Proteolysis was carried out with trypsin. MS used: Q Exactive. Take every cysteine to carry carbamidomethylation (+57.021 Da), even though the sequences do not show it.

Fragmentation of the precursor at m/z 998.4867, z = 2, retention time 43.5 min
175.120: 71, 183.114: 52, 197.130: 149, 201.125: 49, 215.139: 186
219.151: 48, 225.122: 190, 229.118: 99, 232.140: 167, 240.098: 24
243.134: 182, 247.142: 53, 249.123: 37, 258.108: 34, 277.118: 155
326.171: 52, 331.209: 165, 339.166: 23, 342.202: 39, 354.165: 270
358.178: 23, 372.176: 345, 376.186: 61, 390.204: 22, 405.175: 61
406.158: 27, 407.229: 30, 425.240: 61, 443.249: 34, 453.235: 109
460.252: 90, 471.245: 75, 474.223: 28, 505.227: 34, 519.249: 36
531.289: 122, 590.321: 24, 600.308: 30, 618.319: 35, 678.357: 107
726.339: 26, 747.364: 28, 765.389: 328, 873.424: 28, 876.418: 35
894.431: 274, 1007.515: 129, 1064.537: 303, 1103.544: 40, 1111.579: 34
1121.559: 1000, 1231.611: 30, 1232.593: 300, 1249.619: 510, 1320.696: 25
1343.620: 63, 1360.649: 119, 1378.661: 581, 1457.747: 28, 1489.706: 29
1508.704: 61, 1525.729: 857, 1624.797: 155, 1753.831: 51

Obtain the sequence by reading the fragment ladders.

The neutral mass calculated from the precursor m/z 998.4867 and charge 2+ is 1994.959 Da.

y ions: C-terminus first, starting mass water plus a proton (19.018):
y1 175.120: +156.102 = R
y2 232.140: +57.020 = G
y3 331.209: +99.069 = V
y4 460.252: +129.043 = E
y5 531.289: +71.037 = A
y6 678.357: +147.068 = F
y7 765.389: +87.032 = S
y8 894.431: +129.042 = E
y9 1007.515: +113.084 = L/I
y10 1064.537: +57.022 = G
y11 1121.559: +57.022 = G
y12 1249.619: +128.060 = Q
y13 1378.661: +129.042 = E
y14 1525.729: +147.068 = F
y15 1624.797: +99.068 = V
y16 1753.831: +129.034 = E
Remainder from the last y ion to MH+: 242.14 = a gap consistent with E + L/I, or K + N

b-ion ladder, read starting at the N-terminus, from a single proton (1.007):
b2 243.134: +242.127 = a gap consistent with E + L/I, or K + N
b3 372.176: +129.042 = E
b4 471.245: +99.069 = V
b5 618.319: +147.074 = F

What the steps support is (242.127 Da)EVFEQGGLESFAEVGR; they leave the rest open. L = Leu or Ile.

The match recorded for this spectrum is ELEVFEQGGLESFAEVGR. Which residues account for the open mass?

242.127 = EL (calculated 242.127)
The peptide's calculated mass is 1994.959 Da.

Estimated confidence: 99%
Fragment annotation: y11 at 1121.559, y14 at 1525.729, y13 at 1378.661, y12 at 1249.619, b3 at 372.176, y7 at 765.389, y10 at 1064.537, y12-NH3 at 1232.593, y8 at 894.431, b3-H2O at 354.165, b2-H2O at 225.122, a2 at 215.139, b2 at 243.134, y2 at 232.140, y3 at 331.209, y15 at 1624.797, internal FE at 277.118, y9 at 1007.515, y5 at 531.289, y13-H2O at 1360.649, b4-H2O at 453.235, y6 at 678.357, internal EV at 229.118, y4 at 460.252, b4 at 471.245, y1 at 175.120, y14-NH3 at 1508.704, internal FEQ at 405.175, internal EVF at 376.186, internal VF at 247.142, y16 at 1753.831, internal EV-CO at 201.125, internal VF-CO at 219.151, y11-H2O at 1103.544, internal LEV at 342.202, internal FE-CO at 249.123, y8-H2O at 876.418, b5 at 618.319, a4 at 443.249, internal EVFE at 505.227, internal EQ at 258.108, b5-H2O at 600.308, y12-H2O at 1231.611, internal EQ-H2O at 240.098, a5 at 590.321, internal EVF-H2O at 358.178